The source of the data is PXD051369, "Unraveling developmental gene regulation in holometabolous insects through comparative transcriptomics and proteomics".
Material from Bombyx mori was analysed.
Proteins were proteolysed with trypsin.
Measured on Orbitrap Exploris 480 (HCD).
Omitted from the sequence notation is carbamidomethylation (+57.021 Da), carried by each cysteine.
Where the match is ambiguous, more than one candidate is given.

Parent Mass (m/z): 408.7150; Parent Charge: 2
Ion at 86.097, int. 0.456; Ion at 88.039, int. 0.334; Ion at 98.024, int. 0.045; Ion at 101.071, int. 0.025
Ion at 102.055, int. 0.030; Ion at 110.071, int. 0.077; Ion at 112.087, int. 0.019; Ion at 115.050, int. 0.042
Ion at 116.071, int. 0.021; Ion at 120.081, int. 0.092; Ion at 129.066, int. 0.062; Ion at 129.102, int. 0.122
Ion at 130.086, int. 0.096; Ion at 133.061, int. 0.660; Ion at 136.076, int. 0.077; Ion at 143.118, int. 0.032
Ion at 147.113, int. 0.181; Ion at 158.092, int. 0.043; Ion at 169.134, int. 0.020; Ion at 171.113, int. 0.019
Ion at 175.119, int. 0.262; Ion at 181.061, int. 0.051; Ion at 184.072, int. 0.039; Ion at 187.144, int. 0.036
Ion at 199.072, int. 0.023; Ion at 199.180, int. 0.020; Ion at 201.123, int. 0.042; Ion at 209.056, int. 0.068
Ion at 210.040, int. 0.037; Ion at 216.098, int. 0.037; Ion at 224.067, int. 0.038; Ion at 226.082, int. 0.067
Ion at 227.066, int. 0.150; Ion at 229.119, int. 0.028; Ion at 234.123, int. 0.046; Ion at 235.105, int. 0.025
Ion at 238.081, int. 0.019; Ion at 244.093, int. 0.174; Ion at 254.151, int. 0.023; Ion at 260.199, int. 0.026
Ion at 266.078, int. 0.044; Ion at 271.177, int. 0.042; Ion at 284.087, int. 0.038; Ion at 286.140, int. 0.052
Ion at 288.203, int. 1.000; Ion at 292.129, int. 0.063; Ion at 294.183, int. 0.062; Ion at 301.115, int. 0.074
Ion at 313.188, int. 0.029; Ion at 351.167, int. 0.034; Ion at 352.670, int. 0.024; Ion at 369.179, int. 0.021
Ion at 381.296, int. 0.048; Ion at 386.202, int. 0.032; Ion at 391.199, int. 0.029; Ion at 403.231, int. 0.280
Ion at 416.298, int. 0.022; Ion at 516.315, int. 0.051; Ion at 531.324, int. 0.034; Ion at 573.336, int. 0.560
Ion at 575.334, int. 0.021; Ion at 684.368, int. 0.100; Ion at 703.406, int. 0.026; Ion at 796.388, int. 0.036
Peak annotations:
  175.119 y1
  288.203 y2
  403.231 y3
  516.315 y4
  573.336 y5
  244.093 b2
  301.115 b3
  158.092 y1-NH3
  271.177 y2-NH3
  386.202 y3-NH3
  684.368 y6-NH3
  226.082 b2-H2O
  227.066 b2-NH3
  284.087 b3-NH3
  88.039 a1
  216.098 a2
  143.118 internal-GI-CO
  171.113 internal-GI
  201.123 internal-ID-CO
  229.119 internal-ID
  286.140 internal-GID
  86.097 L/I immonium
  101.071 Q immonium
  112.087 R-NH3 immonium
ID: DQGIDIR
How sure: fairly confident
Formula: C33H57N11O13 | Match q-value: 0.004 | Protein: Heat shock protein 70-5 (101742213, I6XKQ0) | Species: Bombyx mori | Precursor neutral mass: 815.415 Da | Residues whose order the peaks leave open: D1-Q2